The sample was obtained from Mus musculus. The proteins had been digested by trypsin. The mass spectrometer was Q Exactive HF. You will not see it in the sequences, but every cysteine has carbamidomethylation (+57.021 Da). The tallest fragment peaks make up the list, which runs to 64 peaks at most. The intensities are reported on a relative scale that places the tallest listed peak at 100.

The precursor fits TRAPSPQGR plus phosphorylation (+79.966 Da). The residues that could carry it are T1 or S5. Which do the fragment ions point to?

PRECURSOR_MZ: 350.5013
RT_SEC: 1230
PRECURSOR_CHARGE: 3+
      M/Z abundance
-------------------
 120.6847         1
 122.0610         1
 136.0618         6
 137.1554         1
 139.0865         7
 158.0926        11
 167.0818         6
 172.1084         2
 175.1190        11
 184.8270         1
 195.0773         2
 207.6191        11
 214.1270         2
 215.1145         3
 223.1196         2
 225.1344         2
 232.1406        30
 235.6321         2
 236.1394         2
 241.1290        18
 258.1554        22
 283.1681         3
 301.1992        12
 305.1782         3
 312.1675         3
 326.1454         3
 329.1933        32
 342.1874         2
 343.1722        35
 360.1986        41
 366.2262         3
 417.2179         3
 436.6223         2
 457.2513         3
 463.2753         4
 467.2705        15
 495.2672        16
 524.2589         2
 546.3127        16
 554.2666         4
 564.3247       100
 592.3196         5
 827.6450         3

The peptide is TRAPS[+79.9663]PQGR; the site is S5. There is a fit between b(2)+ at 258.1554 and b(3)+ at 329.1933 and S5, and none between b(2)+ at 258.1554 and b(3)+ at 329.1933 and T1.

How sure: 0.99
Fragment matches:
- y(1)-NH3+, 158.09
- y(1)+, 175.12
- y(2)-NH3+, 215.11
- y(2)+, 232.14
- b(2)-NH3+, 241.13
- b(2)+, 258.16
- a(3)+, 301.20
- b(3)-NH3+, 312.17
- b(3)+, 329.19
- y(3)-H2O+, 342.19
- y(3)-NH3+, 343.17
- y(3)+, 360.20
- y(4)+, 457.25
- b(5)-H3PO4+, 495.27
- b(6)-H3PO4+, 592.32